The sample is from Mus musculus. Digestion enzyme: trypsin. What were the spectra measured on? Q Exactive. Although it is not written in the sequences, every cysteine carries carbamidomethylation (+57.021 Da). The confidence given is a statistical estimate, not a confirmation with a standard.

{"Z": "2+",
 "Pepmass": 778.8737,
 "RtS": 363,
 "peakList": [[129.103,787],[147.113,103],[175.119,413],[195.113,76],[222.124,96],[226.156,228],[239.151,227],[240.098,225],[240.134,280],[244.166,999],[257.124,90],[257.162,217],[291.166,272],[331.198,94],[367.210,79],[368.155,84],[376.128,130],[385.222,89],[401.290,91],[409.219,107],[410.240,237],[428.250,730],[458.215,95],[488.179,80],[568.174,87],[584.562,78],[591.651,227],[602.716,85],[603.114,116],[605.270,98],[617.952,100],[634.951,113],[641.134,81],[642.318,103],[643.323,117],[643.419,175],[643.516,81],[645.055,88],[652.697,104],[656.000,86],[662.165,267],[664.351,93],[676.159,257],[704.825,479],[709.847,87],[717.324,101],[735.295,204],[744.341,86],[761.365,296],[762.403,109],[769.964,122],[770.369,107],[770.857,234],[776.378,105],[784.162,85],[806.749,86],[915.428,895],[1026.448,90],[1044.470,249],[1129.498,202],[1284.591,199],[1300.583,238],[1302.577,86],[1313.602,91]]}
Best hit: KQQQEPTCEPSPK
Confidence in the match: near certain, 99%
Modifications: only the fixed ones
Error: +1.8 ppm
Cleavages seen: 9 of 12
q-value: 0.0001
Protein's organism: Mus musculus
Stretches of unproven order: K1-Q2, P6-T7, C8-E9
Marked peaks: 129.103 is y1-H2O, 147.113 is y1, 226.156 is y2-H2O, 239.151 is b2-H2O, 240.134 is b2-NH3, 244.166 is y2, 257.124 is int(QQ), 257.162 is b2, 331.198 is y3, 367.210 is b3-H2O, 385.222 is b3, 410.240 is y4-H2O, 428.250 is y4, 458.215 is y8++, 488.179 is int(EPTC), 605.270 is b10-NH3++, 642.318 is b5, 717.324 is y6, 770.369 is prec-NH3++, 915.428 is y8, 1026.448 is y9-H2O, 1044.470 is y9, 1129.498 is b9, 1300.583 is y11